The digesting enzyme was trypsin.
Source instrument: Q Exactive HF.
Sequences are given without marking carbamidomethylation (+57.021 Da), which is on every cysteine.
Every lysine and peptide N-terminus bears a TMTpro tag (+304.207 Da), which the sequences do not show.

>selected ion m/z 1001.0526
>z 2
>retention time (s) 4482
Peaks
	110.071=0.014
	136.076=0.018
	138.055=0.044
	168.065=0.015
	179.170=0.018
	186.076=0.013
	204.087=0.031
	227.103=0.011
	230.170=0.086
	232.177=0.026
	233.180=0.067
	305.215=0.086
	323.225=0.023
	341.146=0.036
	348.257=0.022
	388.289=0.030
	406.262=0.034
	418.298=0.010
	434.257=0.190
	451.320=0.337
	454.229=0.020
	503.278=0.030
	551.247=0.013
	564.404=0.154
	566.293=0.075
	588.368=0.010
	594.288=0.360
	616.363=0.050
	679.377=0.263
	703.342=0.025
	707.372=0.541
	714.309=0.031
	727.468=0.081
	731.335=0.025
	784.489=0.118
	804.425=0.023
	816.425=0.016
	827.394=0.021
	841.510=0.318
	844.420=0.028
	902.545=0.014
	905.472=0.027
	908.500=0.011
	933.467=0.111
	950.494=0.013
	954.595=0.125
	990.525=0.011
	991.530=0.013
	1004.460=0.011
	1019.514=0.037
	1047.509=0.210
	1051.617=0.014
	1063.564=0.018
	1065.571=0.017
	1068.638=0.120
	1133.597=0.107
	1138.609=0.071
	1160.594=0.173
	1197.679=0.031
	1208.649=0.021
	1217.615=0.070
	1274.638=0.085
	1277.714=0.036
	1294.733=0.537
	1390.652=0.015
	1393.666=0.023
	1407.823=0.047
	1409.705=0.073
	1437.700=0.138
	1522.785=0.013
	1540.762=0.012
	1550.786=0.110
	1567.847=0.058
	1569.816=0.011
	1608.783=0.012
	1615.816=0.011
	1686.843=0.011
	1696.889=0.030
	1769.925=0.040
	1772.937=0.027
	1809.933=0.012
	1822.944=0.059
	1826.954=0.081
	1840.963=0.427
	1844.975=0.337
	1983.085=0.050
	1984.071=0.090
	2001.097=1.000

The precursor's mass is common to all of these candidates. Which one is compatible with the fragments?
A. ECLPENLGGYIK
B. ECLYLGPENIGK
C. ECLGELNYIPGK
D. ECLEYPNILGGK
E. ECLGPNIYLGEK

Option A. How many b and y ions match? 22 for A, 8 for B, 8 for C, 8 for D and 8 for E.

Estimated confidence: very strong, 99%
Identified fragments:
| m/z | ion |
|---|---|
| 451.320 | y1 |
| 564.404 | y2 |
| 727.468 | y3 |
| 784.489 | y4 |
| 841.510 | y5 |
| 954.595 | y6 |
| 1068.638 | y7 |
| 1197.679 | y8 |
| 1294.733 | y9 |
| 1407.823 | y10 |
| 1567.847 | y11 |
| 434.257 | b1 |
| 594.288 | b2 |
| 707.372 | b3 |
| 804.425 | b4 |
| 933.467 | b5 |
| 1047.509 | b6 |
| 1160.594 | b7 |
| 1217.615 | b8 |
| 1274.638 | b9 |
| 1437.700 | b10 |
| 1550.786 | b11 |
| 1051.617 | y7-NH3 |
| 1277.714 | y9-NH3 |
| 406.262 | a1 |
| 566.293 | a2 |
| 679.377 | a3 |
| 905.472 | a5 |
| 1019.514 | a6 |
| 1409.705 | a10 |
| 1522.785 | a11 |
| 2001.097 | prec |
| 227.103 | int PE |
| 341.146 | int PEN |
| 454.229 | int LPEN |
| 136.076 | imm(Y) |
| 305.215 | tag ion |